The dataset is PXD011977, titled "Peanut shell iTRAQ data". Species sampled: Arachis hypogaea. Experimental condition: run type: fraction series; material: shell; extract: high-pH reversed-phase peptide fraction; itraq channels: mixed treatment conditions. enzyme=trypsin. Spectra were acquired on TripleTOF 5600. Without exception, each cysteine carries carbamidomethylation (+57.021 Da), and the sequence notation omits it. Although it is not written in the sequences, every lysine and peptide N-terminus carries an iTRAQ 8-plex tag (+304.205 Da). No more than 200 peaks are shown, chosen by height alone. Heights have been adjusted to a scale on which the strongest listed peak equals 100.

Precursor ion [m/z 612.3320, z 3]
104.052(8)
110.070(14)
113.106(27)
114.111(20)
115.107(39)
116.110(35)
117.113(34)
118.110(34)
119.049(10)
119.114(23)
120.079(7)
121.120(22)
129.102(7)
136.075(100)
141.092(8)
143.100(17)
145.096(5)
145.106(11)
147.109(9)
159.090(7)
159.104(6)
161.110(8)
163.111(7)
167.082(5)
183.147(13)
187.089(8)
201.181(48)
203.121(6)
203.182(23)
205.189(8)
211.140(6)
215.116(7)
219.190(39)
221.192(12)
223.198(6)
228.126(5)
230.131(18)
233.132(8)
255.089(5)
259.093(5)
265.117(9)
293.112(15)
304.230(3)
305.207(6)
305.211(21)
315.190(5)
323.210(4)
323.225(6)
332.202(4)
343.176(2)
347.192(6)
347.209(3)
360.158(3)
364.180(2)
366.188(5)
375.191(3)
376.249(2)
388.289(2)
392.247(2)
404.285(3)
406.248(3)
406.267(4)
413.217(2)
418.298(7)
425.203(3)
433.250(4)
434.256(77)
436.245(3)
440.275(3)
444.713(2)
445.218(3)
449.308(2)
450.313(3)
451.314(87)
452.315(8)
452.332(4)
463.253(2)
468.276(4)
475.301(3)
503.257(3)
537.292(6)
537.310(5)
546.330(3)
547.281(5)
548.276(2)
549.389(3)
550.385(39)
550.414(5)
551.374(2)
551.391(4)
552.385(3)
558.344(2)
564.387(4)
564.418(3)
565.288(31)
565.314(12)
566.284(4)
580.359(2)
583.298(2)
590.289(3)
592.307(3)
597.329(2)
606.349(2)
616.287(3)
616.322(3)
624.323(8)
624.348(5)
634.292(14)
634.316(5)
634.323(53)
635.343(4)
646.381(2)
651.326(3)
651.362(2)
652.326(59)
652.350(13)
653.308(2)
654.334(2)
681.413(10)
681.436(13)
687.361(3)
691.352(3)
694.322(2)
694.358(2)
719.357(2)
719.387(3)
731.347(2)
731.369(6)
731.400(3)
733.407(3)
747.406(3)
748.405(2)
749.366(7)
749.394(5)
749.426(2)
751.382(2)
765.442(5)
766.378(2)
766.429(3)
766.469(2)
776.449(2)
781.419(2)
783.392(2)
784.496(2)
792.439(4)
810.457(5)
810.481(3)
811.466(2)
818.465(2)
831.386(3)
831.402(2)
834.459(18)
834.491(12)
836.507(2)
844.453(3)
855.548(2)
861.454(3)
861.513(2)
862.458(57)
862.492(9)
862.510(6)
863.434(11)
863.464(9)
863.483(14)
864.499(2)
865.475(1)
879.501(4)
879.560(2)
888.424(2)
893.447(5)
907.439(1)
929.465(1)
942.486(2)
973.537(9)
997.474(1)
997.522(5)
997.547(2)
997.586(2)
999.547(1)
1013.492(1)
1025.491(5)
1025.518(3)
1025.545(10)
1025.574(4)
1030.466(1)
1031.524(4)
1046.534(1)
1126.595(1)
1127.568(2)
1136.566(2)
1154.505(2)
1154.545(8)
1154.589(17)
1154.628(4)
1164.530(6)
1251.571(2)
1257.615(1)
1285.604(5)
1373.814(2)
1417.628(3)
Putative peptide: EMSPLYEMVK 0.99
Modifications: only the fixed ones
Formula: C68[13C]14H135N17[15N]2O23S2
Calculated mass: 1833.9830 Da
Mass error: -4.8 ppm
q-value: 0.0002
Source protein: Aminotransferase class V domain-containing protein (Ahy_B05g079754, A0A444ZAT5)
Position in protein: 321-330
Organism: Arachis hypogaea
Precursor neutral mass: 1833.974 Da
Ions assigned: 104.052 -> M immonium, 113.106 -> reporter, 114.111 -> reporter, 115.107 -> reporter, 116.110 -> reporter, 117.113 -> reporter, 118.110 -> reporter, 119.114 -> reporter, 121.120 -> reporter, 136.075 -> Y immonium, 265.117 -> int. YE-CO, 293.112 -> int. YE, 305.211 -> tag ion, 360.158 -> int. EMV, 406.267 -> a1, 434.256 -> b1, 451.314 -> y1, 452.315 -> y1 iso1, 537.292 -> a2, 547.281 -> b2-H2O, 550.385 -> y2, 551.391 -> y2 iso1, 565.288 -> b2, 624.323 -> a3, 634.292 -> int. PLYEM, 634.316 -> b3-H2O, 652.326 -> b3, 681.436 -> y3, 731.369 -> b4-H2O, 749.394 -> b4, 810.457 -> y4, 811.466 -> y4 iso1, 844.453 -> b5-H2O, 862.458 -> b5, 973.537 -> y5, 1025.545 -> b6, 1136.566 -> b7-H2O, 1154.589 -> b7, 1257.615 -> a8, 1285.604 -> b8